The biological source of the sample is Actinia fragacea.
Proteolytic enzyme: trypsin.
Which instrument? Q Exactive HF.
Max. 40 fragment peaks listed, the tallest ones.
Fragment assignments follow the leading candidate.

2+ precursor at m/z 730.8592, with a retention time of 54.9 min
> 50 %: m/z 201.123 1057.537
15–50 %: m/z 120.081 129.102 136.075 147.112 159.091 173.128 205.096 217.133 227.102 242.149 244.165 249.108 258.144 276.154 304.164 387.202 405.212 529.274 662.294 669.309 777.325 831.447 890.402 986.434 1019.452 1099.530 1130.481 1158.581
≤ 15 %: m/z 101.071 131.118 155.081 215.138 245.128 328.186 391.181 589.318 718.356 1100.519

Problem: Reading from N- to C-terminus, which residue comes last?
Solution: Lysine, symbol K.

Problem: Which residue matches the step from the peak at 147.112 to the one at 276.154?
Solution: A gap of 129.042 fits glutamate (E), residue mass 129.043.

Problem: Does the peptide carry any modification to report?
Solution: None.

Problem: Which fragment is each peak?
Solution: 201.123 -> b2, 173.128 -> a2, 129.102 -> y1-H2O, 1019.452 -> y9, 777.325 -> y7, 890.402 -> y8, 147.112 -> y1, 258.144 -> y2-H2O, 276.154 -> y2, 662.294 -> y6, 1130.481 -> y10-NH3, 101.071 -> Q immonium, 391.181 -> y3

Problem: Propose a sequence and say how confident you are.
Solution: SLLQEIDGDVDEK [confident]

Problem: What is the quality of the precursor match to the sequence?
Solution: Taking 730.8594 as the calculated m/z, the error equals -0.3 ppm.

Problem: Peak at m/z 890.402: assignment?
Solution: mz=890.402; ion=y8; description=the last 8 residues (IDGDVDEK), charge 1+

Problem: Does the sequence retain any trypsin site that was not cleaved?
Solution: None present.